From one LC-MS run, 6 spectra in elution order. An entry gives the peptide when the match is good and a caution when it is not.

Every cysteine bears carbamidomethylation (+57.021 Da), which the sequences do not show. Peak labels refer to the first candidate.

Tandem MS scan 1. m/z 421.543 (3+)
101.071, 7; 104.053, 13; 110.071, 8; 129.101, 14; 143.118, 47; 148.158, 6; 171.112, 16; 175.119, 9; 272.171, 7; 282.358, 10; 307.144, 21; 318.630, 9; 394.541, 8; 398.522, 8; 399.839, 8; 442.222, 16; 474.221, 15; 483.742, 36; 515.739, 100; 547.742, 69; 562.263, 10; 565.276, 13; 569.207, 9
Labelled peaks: nothing assigned
Candidate peptides: unidentified
Precursor neutral mass: 1261.607 Da

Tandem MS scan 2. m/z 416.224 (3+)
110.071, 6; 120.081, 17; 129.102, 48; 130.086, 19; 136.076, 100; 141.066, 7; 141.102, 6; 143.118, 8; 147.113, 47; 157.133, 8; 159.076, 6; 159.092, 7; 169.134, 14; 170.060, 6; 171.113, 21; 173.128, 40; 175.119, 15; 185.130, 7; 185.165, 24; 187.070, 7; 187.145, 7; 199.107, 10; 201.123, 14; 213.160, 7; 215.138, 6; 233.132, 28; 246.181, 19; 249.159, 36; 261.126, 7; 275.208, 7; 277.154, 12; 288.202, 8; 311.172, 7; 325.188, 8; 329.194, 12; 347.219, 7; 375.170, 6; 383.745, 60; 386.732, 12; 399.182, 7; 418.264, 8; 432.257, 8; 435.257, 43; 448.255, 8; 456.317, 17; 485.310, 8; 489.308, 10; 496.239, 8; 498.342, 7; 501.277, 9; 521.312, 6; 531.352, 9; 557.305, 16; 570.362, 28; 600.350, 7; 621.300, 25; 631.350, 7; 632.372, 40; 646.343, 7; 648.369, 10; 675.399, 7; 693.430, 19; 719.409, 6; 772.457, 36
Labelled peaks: nothing assigned
Candidate peptides: unknown
Precursor neutral mass: 1245.650 Da

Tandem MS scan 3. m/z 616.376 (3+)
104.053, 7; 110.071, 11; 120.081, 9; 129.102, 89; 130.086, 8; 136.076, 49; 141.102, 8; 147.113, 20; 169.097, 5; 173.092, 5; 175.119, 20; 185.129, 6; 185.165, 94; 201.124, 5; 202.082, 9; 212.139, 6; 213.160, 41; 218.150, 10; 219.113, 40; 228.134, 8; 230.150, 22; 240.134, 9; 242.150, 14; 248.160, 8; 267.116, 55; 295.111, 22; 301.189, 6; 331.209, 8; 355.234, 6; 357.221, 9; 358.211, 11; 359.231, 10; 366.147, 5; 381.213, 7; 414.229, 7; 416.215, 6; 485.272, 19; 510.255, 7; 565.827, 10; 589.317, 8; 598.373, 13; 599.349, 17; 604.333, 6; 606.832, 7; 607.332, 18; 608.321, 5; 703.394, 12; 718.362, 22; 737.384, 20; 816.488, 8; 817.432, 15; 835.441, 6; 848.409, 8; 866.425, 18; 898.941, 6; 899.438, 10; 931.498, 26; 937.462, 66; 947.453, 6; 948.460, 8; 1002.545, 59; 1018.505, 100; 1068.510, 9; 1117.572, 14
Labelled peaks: nothing assigned
Candidate peptides: no reliable match
Precursor neutral mass: 1846.106 Da
A peptide near this m/z would explain some peaks: YMAEGAVEYAK, 2+, precursor 616.28. Ions: 147.113 (y1); 218.150 (y2); 295.111 (b2); 366.147 (b3); 381.213 (y3); 510.255 (y4); 737.384 (y7); 866.425 (y8); 937.462 (y9); 1068.510 (y10)

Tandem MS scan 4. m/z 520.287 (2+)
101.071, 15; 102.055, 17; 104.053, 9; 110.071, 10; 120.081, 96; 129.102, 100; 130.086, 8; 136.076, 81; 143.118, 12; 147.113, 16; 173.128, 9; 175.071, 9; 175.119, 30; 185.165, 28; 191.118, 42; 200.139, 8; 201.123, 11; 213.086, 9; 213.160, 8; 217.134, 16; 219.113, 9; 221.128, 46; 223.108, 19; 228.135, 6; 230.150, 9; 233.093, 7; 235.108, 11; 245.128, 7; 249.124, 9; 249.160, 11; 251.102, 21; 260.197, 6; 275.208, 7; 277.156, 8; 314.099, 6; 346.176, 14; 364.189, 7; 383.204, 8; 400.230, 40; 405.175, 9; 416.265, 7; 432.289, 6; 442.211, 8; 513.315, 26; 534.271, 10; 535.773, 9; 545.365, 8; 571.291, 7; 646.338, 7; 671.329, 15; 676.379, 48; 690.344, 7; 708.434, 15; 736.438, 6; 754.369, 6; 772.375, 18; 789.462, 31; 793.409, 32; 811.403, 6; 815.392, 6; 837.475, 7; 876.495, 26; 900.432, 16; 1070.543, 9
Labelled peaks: 136.076 (immonium Y); 676.379 (y5); 400.230 (y3); 789.462 (y6); 175.119 (y1); 876.495 (y7); 513.315 (y4); 251.102 (b2); 223.108 (a2); 101.071 (immonium Q); 346.176 (b3-H2O); 383.204 (y3-NH3); 364.189 (b3); 233.093 (b2-H2O)
Candidate peptides:
1) YSLYIPQR (prob. 80%)
2) YSLYLPQR (prob. 10%)
Precursor neutral mass: 1038.559 Da
Probable co-eluting peptide: AFTKPFNEAGIQTHMLDR, 4+, precursor 519.76. Ions: 219.113 (b2); 534.271 (y4); 671.329 (y5); 772.375 (y6); 900.432 (y7); 1070.543 (y9)

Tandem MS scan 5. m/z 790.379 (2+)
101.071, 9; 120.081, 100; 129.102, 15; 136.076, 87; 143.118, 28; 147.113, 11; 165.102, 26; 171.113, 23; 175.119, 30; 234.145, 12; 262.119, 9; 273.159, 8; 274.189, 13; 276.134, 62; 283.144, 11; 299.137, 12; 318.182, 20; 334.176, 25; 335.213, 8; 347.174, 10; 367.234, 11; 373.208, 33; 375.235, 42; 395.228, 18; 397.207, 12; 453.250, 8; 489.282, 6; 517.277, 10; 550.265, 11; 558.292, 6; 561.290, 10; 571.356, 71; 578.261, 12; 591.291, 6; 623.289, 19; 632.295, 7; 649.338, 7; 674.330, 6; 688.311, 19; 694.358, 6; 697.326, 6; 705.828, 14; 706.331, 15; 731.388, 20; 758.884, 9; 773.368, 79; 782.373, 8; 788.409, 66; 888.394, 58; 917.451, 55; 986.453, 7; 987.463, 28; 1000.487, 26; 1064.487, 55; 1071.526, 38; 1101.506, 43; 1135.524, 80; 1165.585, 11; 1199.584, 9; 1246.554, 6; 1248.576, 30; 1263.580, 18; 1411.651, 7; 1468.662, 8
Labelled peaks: nothing assigned
Candidate peptides: unidentified
Precursor neutral mass: 1578.743 Da
A peptide near this m/z would explain some peaks: GIFQAM[Oxidation]EGCPVTVR, 2+, precursor 790.88. Ions: 171.113 (b2); 175.119 (y1); 274.189 (y2); 318.182 (b3); 375.235 (y3); 517.277 (b5); 571.356 (y5); 731.388 (y6); 788.409 (y7); 917.451 (y8); 1064.487 (y9); 1135.524 (y10); 1263.580 (y11)

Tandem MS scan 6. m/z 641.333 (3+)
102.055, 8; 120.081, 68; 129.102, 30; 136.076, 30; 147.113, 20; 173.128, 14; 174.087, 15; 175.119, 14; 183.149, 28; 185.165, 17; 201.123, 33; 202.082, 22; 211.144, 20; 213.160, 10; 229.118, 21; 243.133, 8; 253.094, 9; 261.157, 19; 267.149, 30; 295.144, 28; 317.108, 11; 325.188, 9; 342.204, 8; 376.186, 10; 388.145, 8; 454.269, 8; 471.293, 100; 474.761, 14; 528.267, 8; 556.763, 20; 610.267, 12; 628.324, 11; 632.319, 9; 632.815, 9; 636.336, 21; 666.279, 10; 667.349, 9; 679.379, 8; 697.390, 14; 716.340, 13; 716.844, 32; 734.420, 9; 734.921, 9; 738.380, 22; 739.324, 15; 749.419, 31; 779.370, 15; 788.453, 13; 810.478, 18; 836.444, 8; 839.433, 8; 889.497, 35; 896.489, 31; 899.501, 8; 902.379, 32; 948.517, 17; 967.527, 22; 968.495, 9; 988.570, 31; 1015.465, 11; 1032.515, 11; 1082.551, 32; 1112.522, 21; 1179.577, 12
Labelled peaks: 120.081 (immonium F); 889.497 (b9-H2O); 902.379 (y6); 136.076 (immonium Y); 1112.522 (y8); 556.763 (y8 2+); 810.478 (b8); 739.324 (y5); 175.119 (y1); 697.390 (b7); 610.267 (y4); 1015.465 (y7); 679.379 (b7-H2O); 454.269 (b9 2+); 102.055 (immonium E)
Candidate peptides:
1) AAKPEISIPLYEQFCR (prob. 90%)
Matched intensity: 26%
Source protein: D-aminoacyl-tRNA deacylase (dtd, A0A6N2WX57)
Precursor neutral mass: 1920.977 Da
Probable co-eluting peptide: NSDAFIENVFK, 2+, precursor 642.32. Ions: 147.113 (y1); 202.082 (b2); 317.108 (b3); 388.145 (b4); 636.336 (y5); 749.419 (y6); 896.489 (y7); 967.527 (y8); 1082.551 (y9)

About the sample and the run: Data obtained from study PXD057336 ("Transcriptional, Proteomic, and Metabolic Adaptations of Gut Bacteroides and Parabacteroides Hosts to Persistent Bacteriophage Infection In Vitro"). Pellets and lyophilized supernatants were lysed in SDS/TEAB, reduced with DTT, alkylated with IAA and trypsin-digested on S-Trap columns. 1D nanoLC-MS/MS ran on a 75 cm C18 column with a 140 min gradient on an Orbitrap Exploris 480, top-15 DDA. Protein digestion was performed with trypsin. Instrument: Orbitrap Exploris 480; fragmentation: HCD.